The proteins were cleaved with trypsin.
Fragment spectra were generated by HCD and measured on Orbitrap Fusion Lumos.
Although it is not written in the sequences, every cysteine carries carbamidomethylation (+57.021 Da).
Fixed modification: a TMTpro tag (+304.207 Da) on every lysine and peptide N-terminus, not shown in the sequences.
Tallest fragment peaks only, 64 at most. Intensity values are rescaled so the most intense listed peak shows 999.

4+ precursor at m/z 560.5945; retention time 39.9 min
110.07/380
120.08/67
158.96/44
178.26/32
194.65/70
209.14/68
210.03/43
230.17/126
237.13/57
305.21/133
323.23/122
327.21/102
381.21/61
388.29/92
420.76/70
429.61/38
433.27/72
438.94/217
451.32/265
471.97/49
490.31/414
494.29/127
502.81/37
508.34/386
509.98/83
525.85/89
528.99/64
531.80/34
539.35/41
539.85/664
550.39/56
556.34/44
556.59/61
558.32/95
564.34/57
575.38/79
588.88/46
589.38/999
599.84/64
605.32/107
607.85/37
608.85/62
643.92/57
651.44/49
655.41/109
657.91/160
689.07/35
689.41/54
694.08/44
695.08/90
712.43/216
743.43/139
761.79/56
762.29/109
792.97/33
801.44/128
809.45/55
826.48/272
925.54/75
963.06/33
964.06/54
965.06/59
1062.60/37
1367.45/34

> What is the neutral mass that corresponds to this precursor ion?
Neutral mass: 2238.349 Da; formula: (m/z − 1.00728) × 4.

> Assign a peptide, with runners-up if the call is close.
QNKVVHVNGFGK (99%)

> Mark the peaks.
110.07: imm. H, 120.08: imm. F, 209.14: int VH-CO, 237.13: int VH, 305.21: cleaved tag, 433.27: b1, 438.94: b6(3+), 451.32: y1, 471.97: b7(3+), 490.31: b3(2+), 508.34: y2, 509.98: b8(3+), 528.99: b9(3+), 531.80: y7(2+), 539.85: b4(2+), 556.34: prec-NH3(4+), 556.59: prec-NH3(4+) M+1, 589.38: b5(2+), 655.41: y3, 657.91: b6(2+), 712.43: y4, 809.45: y5-NH3, 826.48: y5, 925.54: y6, 1062.60: y7

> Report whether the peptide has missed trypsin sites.
1 missed, following K3.

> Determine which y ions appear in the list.
y1, y2, y3, y4, y5, y6 and y7.

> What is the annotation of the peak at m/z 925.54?
m/z 925.54 = y6; the last 6 residues (VNGFGK), charge 1+.

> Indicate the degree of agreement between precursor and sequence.
The calculated m/z is 560.5927, so the error is +3.1 ppm.